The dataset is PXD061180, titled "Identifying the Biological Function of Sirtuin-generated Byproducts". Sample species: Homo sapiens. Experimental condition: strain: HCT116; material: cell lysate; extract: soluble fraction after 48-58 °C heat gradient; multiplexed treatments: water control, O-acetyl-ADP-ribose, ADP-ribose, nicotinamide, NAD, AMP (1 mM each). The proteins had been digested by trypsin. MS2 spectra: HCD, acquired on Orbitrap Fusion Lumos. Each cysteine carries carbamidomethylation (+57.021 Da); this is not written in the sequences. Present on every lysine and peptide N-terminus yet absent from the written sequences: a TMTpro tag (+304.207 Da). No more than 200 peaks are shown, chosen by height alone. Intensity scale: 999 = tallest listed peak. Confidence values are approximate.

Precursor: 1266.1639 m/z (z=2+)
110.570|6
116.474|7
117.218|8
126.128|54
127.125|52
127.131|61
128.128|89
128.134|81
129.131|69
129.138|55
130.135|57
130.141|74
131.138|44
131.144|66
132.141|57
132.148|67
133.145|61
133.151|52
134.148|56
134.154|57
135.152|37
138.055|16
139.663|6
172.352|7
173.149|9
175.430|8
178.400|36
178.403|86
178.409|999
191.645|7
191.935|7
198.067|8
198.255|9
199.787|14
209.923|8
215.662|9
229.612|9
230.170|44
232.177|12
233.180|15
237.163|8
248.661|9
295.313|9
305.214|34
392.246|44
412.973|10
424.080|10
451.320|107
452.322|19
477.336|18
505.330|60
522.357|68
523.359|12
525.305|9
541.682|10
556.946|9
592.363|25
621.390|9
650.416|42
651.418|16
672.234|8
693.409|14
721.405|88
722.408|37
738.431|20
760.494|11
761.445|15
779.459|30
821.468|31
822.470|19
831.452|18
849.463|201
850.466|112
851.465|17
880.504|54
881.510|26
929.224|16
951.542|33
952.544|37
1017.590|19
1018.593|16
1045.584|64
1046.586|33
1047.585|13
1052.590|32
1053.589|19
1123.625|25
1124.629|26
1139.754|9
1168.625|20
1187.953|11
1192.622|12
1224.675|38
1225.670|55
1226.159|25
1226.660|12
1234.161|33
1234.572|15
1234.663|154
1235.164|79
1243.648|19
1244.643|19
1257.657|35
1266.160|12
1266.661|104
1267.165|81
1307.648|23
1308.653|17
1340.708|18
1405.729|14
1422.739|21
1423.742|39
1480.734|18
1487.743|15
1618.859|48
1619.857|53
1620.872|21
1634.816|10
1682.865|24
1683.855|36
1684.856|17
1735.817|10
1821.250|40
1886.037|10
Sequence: SLSEQPVM[Oxidation]DTATATEQAK - confident, 99%
Error: +2.0 ppm | Bond coverage: 16 of 17 | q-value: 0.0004 | From protein: Negative elongation factor E (NELFE, P18615) | Species: Homo sapiens | Observed mass: 2530.313 Da | Order not fixed by the main ion series: P6-V7
Peak labels:
126.128	tag reporter
127.125	tag reporter
127.131	tag reporter
128.128	tag reporter
128.134	tag reporter
129.131	tag reporter
129.138	tag reporter
130.135	tag reporter
130.141	tag reporter
131.138	tag reporter
131.144	tag reporter
132.141	tag reporter
132.148	tag reporter
133.145	tag reporter
133.151	tag reporter
134.148	tag reporter
134.154	tag reporter
135.152	tag reporter
305.214	cleaved tag
392.246	b1
451.320	y1
452.322	y1 isotope
477.336	a2
505.330	b2
522.357	y2
523.359	y2 isotope
592.363	b3
650.416	y3
651.418	y3 isotope
693.409	a4
721.405	b4
722.408	b4 isotope
761.445	y4-H2O
779.459	y4
821.468	a5
822.470	a5 isotope
831.452	b5-H2O
849.463	b5
850.466	b5 isotope
851.465	b5 2nd isotope
880.504	y5
881.510	y5 isotope
951.542	y6
952.544	y6 isotope
1017.590	a7
1018.593	a7 isotope
1045.584	b7
1046.586	b7 isotope
1047.585	b7 2nd isotope
1052.590	y7
1053.589	y7 isotope
1123.625	y8
1124.629	y8 isotope
1192.622	b8
1224.675	y9
1225.670	y9 isotope
1234.161	precursor-CH4SO++
1243.648	b9-CH4SO
1244.643	b9-CH4SO isotope
1257.657	precursor-NH3++
1266.160	precursor++
1307.648	b9
1308.653	b9 isotope
1422.739	y11-CH4SO
1618.859	y13-CH4SO
1619.857	y13-CH4SO isotope
1620.872	y13-CH4SO 2nd isotope
1682.865	y13
1683.855	y13 isotope
1684.856	y13 2nd isotope